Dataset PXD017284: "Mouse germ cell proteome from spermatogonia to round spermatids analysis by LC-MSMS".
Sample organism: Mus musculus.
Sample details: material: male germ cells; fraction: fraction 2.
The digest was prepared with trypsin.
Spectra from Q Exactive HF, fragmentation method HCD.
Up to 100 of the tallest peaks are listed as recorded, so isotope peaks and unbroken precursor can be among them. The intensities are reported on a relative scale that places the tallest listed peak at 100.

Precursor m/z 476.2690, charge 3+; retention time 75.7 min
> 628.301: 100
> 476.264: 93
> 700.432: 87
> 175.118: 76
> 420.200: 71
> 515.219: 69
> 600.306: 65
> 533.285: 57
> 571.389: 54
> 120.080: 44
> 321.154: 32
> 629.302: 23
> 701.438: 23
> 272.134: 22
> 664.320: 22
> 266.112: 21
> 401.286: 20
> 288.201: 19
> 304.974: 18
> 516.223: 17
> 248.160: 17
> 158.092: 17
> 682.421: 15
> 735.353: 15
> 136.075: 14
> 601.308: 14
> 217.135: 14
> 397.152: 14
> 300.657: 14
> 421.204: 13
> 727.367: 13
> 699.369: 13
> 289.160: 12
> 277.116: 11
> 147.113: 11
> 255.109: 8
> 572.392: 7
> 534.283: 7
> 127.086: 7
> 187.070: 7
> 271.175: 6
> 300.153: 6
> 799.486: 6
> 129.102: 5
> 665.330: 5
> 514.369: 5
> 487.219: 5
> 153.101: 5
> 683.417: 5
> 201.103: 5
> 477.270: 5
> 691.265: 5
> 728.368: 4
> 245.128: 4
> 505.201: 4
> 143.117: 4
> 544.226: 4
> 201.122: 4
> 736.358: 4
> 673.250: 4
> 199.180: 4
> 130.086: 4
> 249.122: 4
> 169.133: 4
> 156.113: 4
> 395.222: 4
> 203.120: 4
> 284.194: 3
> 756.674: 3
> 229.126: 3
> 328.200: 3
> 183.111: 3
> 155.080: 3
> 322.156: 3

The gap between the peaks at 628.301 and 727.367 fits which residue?
The distance between the peaks is 99.066, which fits the residue mass of valine (V), 99.068.

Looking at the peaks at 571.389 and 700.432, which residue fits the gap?
Spacing 129.043 -> glutamate (E), residue mass 129.043.

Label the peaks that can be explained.
175.118 is y1 +R | 288.201 is y2 +L | 401.286 is y3 +L | 514.369 is y4 +L | 571.389 is y5 +G | 700.432 is y6 +E | 272.134 is b2 +DR | 515.219 is b4 +EN | 628.301 is b5 +L | 727.367 is b6 +V | 158.092 is y1-NH3 | 271.175 is y2-NH3 | 682.421 is y6-H2O | 255.109 is b2-NH3 | 420.200 is b7-NH3²⁺ | 600.306 is a5 | 187.070 is int. EG | 284.194 is int. GLL | 300.153 is int. EGL | 516.223 is b4+i | 572.392 is y5+i | 601.308 is a5+i | 629.302 is b5+i | 701.438 is y6+i | 728.368 is b6+i

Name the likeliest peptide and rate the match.
#1 DRENLVEGLLLR (prob. 99%)